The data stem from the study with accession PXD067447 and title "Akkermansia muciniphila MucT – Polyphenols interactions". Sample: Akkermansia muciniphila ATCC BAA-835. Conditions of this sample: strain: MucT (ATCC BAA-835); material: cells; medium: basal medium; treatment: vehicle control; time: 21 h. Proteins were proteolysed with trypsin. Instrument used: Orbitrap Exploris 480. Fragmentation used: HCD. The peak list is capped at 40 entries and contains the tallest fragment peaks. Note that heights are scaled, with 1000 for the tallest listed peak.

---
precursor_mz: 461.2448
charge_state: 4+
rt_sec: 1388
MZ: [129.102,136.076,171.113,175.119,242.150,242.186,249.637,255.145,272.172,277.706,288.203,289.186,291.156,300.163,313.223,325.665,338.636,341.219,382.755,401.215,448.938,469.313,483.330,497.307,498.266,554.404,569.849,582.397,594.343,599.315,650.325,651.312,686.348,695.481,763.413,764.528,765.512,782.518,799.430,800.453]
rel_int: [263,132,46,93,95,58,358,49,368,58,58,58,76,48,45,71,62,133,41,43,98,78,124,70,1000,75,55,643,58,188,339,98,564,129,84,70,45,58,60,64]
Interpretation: DGGHSSYPLKEGVNIIR
Estimated confidence: good
Modifications: none
Mass error: +3.8 ppm
Bonds covered: 4 of 16
Taxon: Akkermansia muciniphila
Order not fixed by the main ion series: D1-Y7, P8-K10, E11-I15
Peaks accounted for: 136.076 -> imm(Y), 175.119 -> y1+, 800.453 -> y7+, 288.203 -> y2+, 569.849 -> y10++
Another precursor seems to contribute: LKGLAVISTPEPR (3+), giving 242.186 -> b2+, 272.172 -> y2+, 401.215 -> y3+, 483.330 -> b5+, 498.266 -> y4+, 582.397 -> b6+, 599.315 -> y5+, 686.348 -> y6+, 695.481 -> b7+, 782.518 -> b8+, 799.430 -> y7+